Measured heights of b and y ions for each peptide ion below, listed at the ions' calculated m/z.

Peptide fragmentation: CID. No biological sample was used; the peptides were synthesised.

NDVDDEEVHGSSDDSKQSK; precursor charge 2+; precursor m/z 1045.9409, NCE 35
329.146, 5 b3
362.203, 8 y3
444.173, 2 b4
490.298, 3 y4
491.228, 2 y9^2
555.720, 2 b10^2
559.199, 16 b5
577.330, 75 y5
588.268, 4 y11^2
599.236, 5 b11^2
688.242, 5 b6
692.357, 38 y6
700.266, 1 b13^2
766.845, 17 y14^2
801.295, 3 b15^2
807.384, 8 y7
817.285, 17 b7
824.358, 67 y15^2
865.343, 11 b16^2
881.872, 15 y16^2
894.416, 23 y8
916.353, 20 b8
931.406, 98 y17^2
981.448, 44 y9
988.919, 6 y18^2
1038.470, 50 y10
1053.412, 16 b9
1110.433, 12 b10
1175.529, 100 y11
1197.465, 9 b11
1274.597, 30 y12
1284.497, 2 b12
1399.524, 37 b13
1403.640, 8 y13
1514.551, 58 b14
1532.682, 16 y14
1601.583, 4 b15
1647.709, 4 y15
1729.678, 15 b16
1762.736, 6 y16

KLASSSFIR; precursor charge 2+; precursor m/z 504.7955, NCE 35
175.119, 3 y1
242.186, 7 b2
244.147, 1 b5^2
287.663, 1 b6^2
288.203, 1 y2
305.171, 1 y5^2
313.223, 3 b3
348.687, 1 y6^2
361.198, 1 b7^2
384.206, 1 y7^2
400.255, 3 b4
435.271, 2 y3
440.748, 1 y8^2
487.287, 11 b5
522.303, 6 y4
574.320, 1 b6
609.336, 11 y5
696.367, 29 y6
721.388, 1 b7
767.405, 100 y7
834.472, 5 b8
880.489, 68 y8

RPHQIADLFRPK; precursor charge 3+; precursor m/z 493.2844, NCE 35
147.113, 3 y1
196.114, 3 b3^2
200.637, 2 y3^2
244.166, 16 y2
254.161, 96 b2
260.143, 44 b4^2
274.171, 2 y4^2
316.685, 57 b5^2
330.713, 27 y5^2
352.204, 43 b6^2
388.227, 9 y6^2
391.220, 20 b3
400.267, 15 y3
409.717, 69 b7^2
423.745, 18 y7^2
466.259, 27 b8^2
480.287, 11 y8^2
519.279, 35 b4
539.793, 7 b9^2
544.317, 12 y9^2
547.335, 63 y4
612.846, 100 y10^2
617.844, 18 b10^2
632.363, 11 b5
660.419, 32 y5
661.372, 55 y11^2
666.370, 3 b11^2
703.400, 8 b6
775.446, 62 y6
818.427, 20 b7
846.483, 45 y7
931.511, 3 b8
959.567, 10 y8
1078.579, 1 b9
1087.626, 1 y9

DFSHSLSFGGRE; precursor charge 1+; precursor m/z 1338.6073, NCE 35
418.204, 1 y4
487.194, 1 b4
565.273, 1 y5
574.226, 8 b5
652.305, 2 y6
687.310, 6 b6
765.389, 26 y7
774.342, 5 b7
852.421, 1 y8
921.410, 2 b8
978.432, 1 b9
989.480, 2 y9
1035.453, 1 b10
1076.512, 75 y10
1191.554, 100 b11
1223.580, 5 y11

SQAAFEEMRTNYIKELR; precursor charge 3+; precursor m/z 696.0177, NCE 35
209.126, 1 y3^2
216.098, 5 b2
273.174, 1 y4^2
287.135, 5 b3
288.203, 8 y2
358.172, 2 b4
411.248, 1 y6^2
417.246, 1 y3
468.269, 1 y7^2
505.241, 2 b5
518.793, 1 y8^2
525.737, 1 b9^2
545.341, 4 y4
576.261, 1 b10^2
596.844, 3 y9^2
633.283, 1 b11^2
634.283, 1 b6
658.425, 3 y5
662.364, 8 y10^2
714.814, 2 b12^2
726.885, 7 y11^2
763.326, 1 b7
791.406, 15 y12^2
821.488, 2 y6
835.404, 1 b14^2
864.941, 35 y13^2
894.366, 1 b8
900.459, 37 y14^2
935.978, 100 y15^2
956.467, 1 b16^2
1000.007, 1 y16^2
1036.579, 1 y8
1050.467, 1 b9
1151.515, 1 b10
1192.680, 1 y9
1265.558, 1 b11
1428.621, 1 b12
1541.705, 1 b13
1581.805, 1 y12